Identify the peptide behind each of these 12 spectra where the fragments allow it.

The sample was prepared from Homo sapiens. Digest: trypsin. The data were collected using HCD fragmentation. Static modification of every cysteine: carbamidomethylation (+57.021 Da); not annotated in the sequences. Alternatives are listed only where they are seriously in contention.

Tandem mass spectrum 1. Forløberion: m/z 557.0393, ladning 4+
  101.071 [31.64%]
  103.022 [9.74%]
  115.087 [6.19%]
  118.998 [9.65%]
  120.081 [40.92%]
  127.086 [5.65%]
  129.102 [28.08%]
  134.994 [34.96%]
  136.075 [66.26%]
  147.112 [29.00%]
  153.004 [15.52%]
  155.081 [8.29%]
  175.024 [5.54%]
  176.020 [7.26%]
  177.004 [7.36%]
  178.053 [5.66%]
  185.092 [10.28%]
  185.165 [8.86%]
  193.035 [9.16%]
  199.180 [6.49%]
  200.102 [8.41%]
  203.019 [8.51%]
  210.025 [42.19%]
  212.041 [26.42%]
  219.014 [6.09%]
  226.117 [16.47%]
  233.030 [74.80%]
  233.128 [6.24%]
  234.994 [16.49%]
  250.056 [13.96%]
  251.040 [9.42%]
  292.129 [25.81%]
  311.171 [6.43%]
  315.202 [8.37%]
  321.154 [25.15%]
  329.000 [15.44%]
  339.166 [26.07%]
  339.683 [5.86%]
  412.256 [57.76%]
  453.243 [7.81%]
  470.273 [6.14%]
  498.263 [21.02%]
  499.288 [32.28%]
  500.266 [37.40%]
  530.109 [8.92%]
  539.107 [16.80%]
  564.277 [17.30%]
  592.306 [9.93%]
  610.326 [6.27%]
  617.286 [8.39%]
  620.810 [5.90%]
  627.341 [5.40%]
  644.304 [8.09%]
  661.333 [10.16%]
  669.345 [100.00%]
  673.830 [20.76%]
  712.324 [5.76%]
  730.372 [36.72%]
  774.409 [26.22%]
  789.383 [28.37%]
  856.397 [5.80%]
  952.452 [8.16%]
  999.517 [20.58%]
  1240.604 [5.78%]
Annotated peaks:
y_1 147.112
y_3 315.202
y_4 412.256
y_5 499.288
y_6 627.341
y_7 774.409
y_9 999.517
y_9^2 500.266
y_11^2 592.306
y_12^2 620.810
y_13^2 669.345
b_2 200.102
b_5 498.263
b_6 661.333
b_7 789.383
y_1-18 129.102
y_6-17 610.326
b_6-17 644.304
a_5 470.273
internal PG-28 127.086
internal PG 155.081
internal PS 185.092
internal PQ 226.117
internal YQ 292.129
internal PGPS 339.166
internal PGPSPQ 564.277
Imm-Q 101.071
Imm-F 120.081
Imm-Y 136.075
Top hit: AQQGLYQVPGPSPQFQSPPAK 99%

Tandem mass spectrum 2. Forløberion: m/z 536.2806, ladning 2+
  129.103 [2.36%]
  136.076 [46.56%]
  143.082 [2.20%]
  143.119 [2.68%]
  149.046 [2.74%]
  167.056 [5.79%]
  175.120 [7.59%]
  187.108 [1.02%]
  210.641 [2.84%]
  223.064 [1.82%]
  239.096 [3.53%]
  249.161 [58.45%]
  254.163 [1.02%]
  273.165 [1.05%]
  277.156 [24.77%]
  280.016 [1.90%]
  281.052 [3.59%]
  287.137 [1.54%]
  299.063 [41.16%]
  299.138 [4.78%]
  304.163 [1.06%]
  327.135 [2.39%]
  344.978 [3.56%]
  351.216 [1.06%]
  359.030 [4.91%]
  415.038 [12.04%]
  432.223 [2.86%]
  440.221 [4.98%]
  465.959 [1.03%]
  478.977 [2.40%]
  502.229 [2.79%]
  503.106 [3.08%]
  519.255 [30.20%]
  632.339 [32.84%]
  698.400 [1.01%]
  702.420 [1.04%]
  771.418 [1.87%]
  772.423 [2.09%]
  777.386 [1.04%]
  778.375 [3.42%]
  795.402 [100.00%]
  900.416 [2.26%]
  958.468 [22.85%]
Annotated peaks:
y_1 175.120
y_2 304.163
y_3 432.223
y_4 519.255
y_5 632.339
y_6 795.402
y_7 958.468
b_2 277.156
b_3 440.221
y_2-17 287.137
y_4-17 502.229
y_6-18 777.386
y_6-17 778.375
a_2 249.161
internal YY-28 299.138
internal YY 327.135
Imm-Y 136.076
Top hit: IYYLSQER 99%

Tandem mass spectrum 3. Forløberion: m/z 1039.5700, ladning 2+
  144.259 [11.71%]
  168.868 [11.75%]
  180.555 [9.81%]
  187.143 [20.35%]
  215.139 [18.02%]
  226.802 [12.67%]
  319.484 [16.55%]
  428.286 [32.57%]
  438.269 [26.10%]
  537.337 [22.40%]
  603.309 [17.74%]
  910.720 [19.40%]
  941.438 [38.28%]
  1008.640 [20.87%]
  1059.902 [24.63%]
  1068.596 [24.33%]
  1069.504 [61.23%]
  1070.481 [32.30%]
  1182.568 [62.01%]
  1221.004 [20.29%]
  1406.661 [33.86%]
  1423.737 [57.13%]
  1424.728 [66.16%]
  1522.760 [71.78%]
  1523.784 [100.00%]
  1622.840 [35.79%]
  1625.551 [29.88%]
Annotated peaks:
y_8 941.438
y_9 1069.504
y_10 1182.568
y_12 1423.737
y_13 1522.760
b_2 215.139
b_10 1008.640
b_5-18 438.269
b_6-18 537.337
a_2 187.143
Top hit: TLAGLVVQLLQFQEDAFGK picked at isotope +1 60% or TLAGLVVQ[Deamidated]LLQFQEDAFGK 25%
The extra dalton could be deamidation or an isotope peak.

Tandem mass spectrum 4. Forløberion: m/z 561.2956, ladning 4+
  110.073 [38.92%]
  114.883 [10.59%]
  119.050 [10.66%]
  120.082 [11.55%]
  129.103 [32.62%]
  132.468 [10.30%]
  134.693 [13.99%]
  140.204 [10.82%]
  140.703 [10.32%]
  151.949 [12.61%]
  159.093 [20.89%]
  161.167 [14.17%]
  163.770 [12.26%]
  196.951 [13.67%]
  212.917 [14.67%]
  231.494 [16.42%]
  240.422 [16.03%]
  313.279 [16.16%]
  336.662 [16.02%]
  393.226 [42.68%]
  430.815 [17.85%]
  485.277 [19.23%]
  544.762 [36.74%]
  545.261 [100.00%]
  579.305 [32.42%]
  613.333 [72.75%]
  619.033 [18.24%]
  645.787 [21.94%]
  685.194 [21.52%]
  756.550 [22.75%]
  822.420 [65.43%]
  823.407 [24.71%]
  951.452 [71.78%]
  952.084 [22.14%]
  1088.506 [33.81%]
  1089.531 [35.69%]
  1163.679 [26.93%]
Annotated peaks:
y_3 393.226
y_4 579.305
y_6 822.420
y_7 951.452
y_8 1088.506
y_8^2 544.762
b_5 485.277
b_6 613.333
b_15-18^2 823.407
Imm-H 110.073
Imm-F 120.082
Imm-W 159.093
Top hit: AGDKLQVLDTLHEGWWFAR 90%

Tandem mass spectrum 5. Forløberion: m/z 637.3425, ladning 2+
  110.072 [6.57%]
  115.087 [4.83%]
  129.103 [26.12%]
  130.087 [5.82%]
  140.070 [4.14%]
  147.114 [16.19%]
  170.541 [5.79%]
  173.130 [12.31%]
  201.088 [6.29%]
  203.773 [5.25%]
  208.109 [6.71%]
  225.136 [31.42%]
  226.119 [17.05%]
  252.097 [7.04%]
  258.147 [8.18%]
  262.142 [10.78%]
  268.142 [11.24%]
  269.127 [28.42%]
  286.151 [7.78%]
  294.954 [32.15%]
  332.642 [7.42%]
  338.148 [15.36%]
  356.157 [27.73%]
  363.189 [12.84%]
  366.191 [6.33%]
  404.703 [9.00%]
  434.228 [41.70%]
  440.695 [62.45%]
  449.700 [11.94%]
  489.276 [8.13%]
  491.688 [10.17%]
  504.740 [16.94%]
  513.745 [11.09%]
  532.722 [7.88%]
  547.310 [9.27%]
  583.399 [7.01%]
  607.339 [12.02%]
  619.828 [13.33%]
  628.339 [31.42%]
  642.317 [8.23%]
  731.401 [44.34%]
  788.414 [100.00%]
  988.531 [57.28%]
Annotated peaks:
y_1 147.114
y_2 262.142
y_3 363.189
y_4 434.228
y_5 547.310
y_7 731.401
y_8 788.414
y_10 988.531
b_2 286.151
y_1-18 129.103
y_1-17 130.087
b_2-18 268.142
b_2-17 269.127
b_3-17 356.157
parent-18^2 628.339
internal SLG 258.147
Top hit: QR[Deamidated]SLGPSLATDK 75% or Q[Deamidated]RSLGPSLATDK 20%
These differ only in where the modification sits.

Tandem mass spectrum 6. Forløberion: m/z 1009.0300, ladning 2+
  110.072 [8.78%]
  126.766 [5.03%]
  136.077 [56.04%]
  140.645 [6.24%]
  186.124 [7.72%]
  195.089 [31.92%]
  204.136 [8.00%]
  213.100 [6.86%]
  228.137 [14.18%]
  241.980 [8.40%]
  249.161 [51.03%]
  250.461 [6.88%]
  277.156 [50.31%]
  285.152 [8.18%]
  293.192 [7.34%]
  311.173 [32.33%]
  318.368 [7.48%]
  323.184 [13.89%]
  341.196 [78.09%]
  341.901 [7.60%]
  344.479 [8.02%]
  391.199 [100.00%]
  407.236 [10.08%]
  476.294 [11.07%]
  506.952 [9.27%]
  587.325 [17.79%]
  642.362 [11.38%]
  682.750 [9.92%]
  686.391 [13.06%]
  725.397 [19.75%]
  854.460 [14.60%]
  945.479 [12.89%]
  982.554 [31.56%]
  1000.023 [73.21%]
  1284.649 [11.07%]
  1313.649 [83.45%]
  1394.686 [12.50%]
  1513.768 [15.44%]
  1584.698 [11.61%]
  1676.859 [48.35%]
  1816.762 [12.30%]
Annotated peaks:
y_2 204.136
y_3 341.196
y_7 854.460
y_8 982.554
y_11 1313.649
y_13 1513.768
b_2 277.156
b_3 391.199
b_14 1676.859
y_2-18 186.124
y_3-18 323.184
b_5-18 587.325
b_6-18 686.391
a_2 249.161
parent-18^2 1000.023
internal HG 195.089
internal LN 228.137
Imm-H 110.072
Imm-Y 136.077
Top hit: YLNLTVSEDKERLDHGK 99%

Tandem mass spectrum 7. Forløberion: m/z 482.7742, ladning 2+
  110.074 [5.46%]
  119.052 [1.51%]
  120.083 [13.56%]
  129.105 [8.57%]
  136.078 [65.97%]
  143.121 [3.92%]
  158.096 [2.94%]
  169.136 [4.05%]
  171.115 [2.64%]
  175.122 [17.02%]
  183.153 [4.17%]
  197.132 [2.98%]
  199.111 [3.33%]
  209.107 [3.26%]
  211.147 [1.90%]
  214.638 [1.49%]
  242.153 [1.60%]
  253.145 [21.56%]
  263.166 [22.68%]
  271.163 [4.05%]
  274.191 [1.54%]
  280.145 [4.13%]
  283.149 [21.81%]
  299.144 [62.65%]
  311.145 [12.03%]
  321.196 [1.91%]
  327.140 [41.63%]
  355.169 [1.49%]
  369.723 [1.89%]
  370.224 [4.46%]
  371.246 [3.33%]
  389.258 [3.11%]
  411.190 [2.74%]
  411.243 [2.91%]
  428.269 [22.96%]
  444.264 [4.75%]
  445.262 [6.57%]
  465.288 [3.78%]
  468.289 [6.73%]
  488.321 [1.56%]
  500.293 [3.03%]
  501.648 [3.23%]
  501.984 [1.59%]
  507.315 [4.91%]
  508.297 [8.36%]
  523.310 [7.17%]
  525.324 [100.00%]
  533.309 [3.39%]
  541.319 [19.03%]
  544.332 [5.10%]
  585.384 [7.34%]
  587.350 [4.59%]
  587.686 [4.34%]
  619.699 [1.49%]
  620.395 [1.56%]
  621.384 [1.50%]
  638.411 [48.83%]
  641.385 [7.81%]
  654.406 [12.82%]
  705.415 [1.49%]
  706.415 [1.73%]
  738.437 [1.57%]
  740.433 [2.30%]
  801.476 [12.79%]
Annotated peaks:
y_1 175.122
y_2 274.191
y_4 428.269
y_4^2 214.638
y_5 525.324
y_5^2 263.166
y_6 638.411
y_1-17 158.096
y_4-17 411.243
y_5-17 508.297
y_6-17 621.384
internal LP-28 183.153
internal LP 211.147
Imm-H 110.074
Imm-F 120.083
Top hit: [Acetyl]-HFLPPGVR 99%

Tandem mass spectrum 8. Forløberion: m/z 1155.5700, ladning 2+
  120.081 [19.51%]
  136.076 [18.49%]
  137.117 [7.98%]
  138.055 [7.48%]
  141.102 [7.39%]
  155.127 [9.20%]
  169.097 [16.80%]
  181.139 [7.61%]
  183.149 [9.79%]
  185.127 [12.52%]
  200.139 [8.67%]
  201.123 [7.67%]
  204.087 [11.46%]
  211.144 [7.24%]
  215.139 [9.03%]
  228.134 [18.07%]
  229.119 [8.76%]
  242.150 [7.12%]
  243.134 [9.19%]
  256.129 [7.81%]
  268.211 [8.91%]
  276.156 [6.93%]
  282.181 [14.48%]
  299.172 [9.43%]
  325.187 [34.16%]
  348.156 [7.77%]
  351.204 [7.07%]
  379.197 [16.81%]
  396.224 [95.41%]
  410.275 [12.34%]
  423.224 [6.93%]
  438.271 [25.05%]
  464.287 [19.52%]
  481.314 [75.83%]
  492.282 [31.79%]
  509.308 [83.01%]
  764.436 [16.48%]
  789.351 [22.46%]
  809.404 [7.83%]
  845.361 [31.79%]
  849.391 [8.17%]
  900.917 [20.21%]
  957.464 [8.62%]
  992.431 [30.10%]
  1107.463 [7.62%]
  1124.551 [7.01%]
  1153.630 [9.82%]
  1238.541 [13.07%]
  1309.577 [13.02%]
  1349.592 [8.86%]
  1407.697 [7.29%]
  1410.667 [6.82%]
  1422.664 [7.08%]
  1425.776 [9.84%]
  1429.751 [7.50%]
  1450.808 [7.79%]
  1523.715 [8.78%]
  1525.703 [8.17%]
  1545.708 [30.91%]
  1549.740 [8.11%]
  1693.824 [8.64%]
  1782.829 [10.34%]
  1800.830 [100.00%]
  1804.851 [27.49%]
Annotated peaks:
y_2 276.156
y_7 845.361
y_8 992.431
y_9 1107.463
y_11 1349.592
y_13 1545.708
y_16 1800.830
y_16^2 900.917
y_17^2 957.464
b_2 169.097
b_3 282.181
b_4 396.224
b_5 509.308
b_8 764.436
y_16-18 1782.829
b_4-17 379.197
b_5-17 492.282
a_2 141.102
a_5 481.314
internal PL-28 183.149
internal LN-28 200.139
internal PL 211.144
internal LE-28 215.139
internal LN 228.134
internal LE 243.134
internal PGT 256.129
internal PLN 325.187
internal PLNI 438.271
Imm-F 120.081
Top hit: APLNIPGTPVLEDFPQNDDEK picked at isotope +1 90%

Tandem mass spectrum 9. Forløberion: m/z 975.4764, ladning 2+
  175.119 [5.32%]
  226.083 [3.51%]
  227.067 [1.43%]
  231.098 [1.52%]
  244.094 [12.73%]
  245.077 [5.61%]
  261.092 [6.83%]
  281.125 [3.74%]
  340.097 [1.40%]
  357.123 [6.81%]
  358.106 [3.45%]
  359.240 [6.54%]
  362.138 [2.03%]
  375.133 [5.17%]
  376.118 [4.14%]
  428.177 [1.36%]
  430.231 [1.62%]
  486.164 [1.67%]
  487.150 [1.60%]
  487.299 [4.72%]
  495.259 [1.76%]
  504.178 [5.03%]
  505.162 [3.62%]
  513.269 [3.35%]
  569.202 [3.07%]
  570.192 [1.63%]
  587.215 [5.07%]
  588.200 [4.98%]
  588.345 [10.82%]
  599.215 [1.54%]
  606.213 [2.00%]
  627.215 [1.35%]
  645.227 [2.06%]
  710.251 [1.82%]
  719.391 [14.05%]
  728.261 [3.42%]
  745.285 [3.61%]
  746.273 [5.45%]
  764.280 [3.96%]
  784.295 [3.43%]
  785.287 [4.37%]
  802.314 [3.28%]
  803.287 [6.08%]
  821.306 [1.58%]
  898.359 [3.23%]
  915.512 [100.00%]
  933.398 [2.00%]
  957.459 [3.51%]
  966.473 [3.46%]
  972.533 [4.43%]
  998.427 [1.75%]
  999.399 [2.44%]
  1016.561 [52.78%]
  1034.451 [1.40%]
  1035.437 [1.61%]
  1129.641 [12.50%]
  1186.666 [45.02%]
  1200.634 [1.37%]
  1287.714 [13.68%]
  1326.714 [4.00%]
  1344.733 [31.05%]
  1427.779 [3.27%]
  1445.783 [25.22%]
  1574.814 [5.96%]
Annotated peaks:
y_1 175.119
y_3 359.240
y_4 487.299
y_5 588.345
y_6 719.391
y_8 915.512
y_9 1016.561
y_10 1129.641
y_11 1186.666
y_12 1287.714
y_13 1344.733
y_14 1445.783
y_15 1574.814
b_2 244.094
b_3 375.133
b_4 504.178
b_9 933.398
b_10 1034.451
y_13-18 1326.714
y_14-18 1427.779
b_2-18 226.083
b_2-17 227.067
b_3-18 357.123
b_3-17 358.106
b_4-18 486.164
b_4-17 487.150
b_5-18 587.215
b_5-17 588.200
b_6-17 645.227
b_7-18 745.285
b_7-17 746.273
b_8-18 802.314
b_8-17 803.287
parent-17^2 966.473
internal ET 231.098
internal ME 261.092
internal MET 362.138
Top hit: ENMETGTGLTPVMTQALR picked at isotope +1 85%

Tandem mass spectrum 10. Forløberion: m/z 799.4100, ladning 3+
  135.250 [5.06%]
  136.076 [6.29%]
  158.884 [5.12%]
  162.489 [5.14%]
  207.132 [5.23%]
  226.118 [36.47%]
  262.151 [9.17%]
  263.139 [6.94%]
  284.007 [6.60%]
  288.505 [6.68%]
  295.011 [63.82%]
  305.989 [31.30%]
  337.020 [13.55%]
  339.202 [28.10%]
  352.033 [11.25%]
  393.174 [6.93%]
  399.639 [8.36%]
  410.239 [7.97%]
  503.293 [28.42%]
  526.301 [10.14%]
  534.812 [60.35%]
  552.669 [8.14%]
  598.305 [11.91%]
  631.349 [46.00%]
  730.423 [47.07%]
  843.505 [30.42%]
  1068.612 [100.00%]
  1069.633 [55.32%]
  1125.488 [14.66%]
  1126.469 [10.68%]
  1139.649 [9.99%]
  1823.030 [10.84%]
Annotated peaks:
y_2 262.151
y_5 503.293
y_6 631.349
y_7 730.423
y_8 843.505
y_10 1068.612
y_10^2 534.812
y_11 1139.649
b_2 263.139
y_10-17^2 526.301
b_10-18 1125.488
b_10-17 1126.469
internal PQ 226.118
internal PQL 339.202
internal YTQ 393.174
internal LAPQ 410.239
Imm-Y 136.076
Top hit: VYTQAYNSDTLAPQLVQGLASR picked at isotope +1 85%

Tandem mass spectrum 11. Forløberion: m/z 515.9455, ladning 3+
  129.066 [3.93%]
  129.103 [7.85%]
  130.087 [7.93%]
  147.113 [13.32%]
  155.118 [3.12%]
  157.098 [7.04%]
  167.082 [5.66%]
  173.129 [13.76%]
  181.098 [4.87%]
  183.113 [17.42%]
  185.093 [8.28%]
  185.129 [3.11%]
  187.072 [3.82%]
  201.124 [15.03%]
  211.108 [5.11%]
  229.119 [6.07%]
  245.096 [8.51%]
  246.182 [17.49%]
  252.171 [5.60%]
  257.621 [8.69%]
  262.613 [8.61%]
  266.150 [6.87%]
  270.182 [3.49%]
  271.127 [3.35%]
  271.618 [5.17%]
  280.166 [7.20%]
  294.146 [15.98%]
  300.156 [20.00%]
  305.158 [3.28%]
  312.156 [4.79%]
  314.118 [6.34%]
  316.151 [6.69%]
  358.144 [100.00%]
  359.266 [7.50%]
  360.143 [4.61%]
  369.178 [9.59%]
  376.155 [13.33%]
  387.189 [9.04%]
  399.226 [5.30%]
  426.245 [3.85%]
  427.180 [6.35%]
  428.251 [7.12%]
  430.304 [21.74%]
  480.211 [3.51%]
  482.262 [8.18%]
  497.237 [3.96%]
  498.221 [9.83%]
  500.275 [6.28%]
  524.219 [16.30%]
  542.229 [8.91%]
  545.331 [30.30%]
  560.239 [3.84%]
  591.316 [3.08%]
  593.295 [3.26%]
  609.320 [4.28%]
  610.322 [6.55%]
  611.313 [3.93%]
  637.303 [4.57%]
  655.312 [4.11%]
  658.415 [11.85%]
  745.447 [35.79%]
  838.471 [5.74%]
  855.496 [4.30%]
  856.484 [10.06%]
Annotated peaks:
y_1 147.113
y_2 246.182
y_3 359.266
y_4 430.304
y_5 545.331
y_6 658.415
y_7 745.447
b_2 229.119
b_3 376.155
b_5 560.239
y_1-18 129.103
y_1-17 130.087
y_8-18 855.496
y_8-17 856.484
y_8-18^2 428.251
b_2-18 211.108
b_3-64 312.156
b_3-18 358.144
b_5-18 542.229
b_6-18 655.312
a_2 201.124
internal PS-28 157.098
internal PS-18 167.082
internal PS 185.093
internal AL 185.129
internal DA 187.072
internal M[Oxidation]P 245.096
internal LDA 300.156
internal SLD 316.151
internal SLDA 387.189
internal DALV 399.226
Top hit: EVM[Oxidation]PSIQSLDALVK 99%

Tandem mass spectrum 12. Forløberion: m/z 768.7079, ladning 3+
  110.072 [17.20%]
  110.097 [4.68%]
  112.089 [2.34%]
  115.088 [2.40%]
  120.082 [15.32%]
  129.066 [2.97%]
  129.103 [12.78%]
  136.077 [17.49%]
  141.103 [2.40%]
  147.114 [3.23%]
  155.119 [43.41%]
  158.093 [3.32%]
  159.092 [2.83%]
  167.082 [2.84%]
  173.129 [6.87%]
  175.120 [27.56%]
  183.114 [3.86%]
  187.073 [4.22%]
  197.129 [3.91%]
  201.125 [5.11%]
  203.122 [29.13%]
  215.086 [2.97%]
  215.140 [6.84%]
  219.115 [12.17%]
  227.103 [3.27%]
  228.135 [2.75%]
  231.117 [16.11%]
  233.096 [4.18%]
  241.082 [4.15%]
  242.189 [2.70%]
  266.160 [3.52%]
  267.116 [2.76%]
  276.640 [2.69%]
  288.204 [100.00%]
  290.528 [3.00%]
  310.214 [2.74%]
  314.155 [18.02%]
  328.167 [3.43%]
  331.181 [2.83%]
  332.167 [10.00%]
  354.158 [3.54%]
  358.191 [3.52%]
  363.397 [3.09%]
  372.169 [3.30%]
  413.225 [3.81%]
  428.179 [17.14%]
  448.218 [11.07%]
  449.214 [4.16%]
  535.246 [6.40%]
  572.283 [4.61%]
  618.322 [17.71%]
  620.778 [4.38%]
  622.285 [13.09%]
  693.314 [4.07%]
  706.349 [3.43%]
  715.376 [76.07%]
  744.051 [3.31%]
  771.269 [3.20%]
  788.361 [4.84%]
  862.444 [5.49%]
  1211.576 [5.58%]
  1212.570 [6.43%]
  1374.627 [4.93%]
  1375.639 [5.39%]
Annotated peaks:
y_1 175.120
y_2 288.204
y_6 618.322
y_7 715.376
y_7^2 358.191
y_8 862.444
y_11 1211.576
y_12 1374.627
b_2 231.117
b_3 332.167
y_1-17 158.093
b_3-18 314.155
b_4-18 413.225
a_2 203.122
internal TV-28 173.129
internal TV-18 183.114
internal GE 187.073
internal TV 201.125
internal MT-18 215.086
internal MT 233.096
internal HK 266.160
internal SFH-18 354.158
internal SFH 372.169
internal PGTGD 428.179
Imm-H 110.072
Imm-R-17 112.089
Imm-F 120.082
Imm-Y 136.077
y_11+i 1212.570
y_12+i 1375.639
Top hit: VMTVSFHKYGEYFPGTGDLR 90%